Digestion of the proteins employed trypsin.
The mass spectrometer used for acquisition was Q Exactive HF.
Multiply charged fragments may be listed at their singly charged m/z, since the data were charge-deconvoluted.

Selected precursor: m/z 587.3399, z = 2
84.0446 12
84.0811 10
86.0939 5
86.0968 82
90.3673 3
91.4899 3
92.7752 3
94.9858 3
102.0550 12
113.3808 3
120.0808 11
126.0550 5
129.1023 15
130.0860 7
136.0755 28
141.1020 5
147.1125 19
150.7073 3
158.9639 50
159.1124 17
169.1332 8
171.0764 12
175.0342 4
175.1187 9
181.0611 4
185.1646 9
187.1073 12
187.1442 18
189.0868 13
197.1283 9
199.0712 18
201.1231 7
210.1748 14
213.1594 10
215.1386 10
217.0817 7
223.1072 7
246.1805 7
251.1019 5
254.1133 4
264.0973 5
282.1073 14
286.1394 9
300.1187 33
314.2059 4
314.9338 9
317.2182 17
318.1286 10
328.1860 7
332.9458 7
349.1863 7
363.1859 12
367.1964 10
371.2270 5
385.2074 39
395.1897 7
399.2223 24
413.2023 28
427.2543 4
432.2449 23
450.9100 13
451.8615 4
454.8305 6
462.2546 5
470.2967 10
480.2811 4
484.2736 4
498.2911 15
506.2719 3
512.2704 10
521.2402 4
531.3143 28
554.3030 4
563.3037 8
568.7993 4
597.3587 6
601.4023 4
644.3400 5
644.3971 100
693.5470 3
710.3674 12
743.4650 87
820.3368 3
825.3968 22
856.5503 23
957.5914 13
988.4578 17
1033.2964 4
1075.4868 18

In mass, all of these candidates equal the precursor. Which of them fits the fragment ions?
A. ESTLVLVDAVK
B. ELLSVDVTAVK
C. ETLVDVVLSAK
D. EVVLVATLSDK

Which one? A, ESTLVLVDAVK. Looking at matched b and y ions, we get 11 for A, 3 for B, 1 for C and 4 for D.

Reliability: 99%
Labelled peaks: 84.0446 imm. E-H2O | 84.0811 imm. K-NH3 | 86.0968 imm. L/I | 102.0550 a1 | 129.1023 y1-H2O | 130.0860 y1-NH3 | 147.1125 y1 | 185.1646 int LV-CO | 187.1442 int TL-CO | 189.0868 a2 | 197.1283 int TL-H2O | 199.0712 b2-H2O | 213.1594 int LV | 215.1386 int TL | 217.0817 b2 | 246.1805 y2 | 286.1394 int VDA | 300.1187 b3-H2O | 314.2059 int TLV | 317.2182 y3 | 318.1286 b3 | 328.1860 int LVD | 385.2074 int VDAV | 399.2223 int LVDA | 413.2023 b4-H2O | 427.2543 int VLVD | 432.2449 y4 | 470.2967 y9-H2O^2+ | 512.2704 b5-H2O | 531.3143 y5 | 644.3971 y6 | 743.4650 y7 | 856.5503 y8 | 957.5914 y9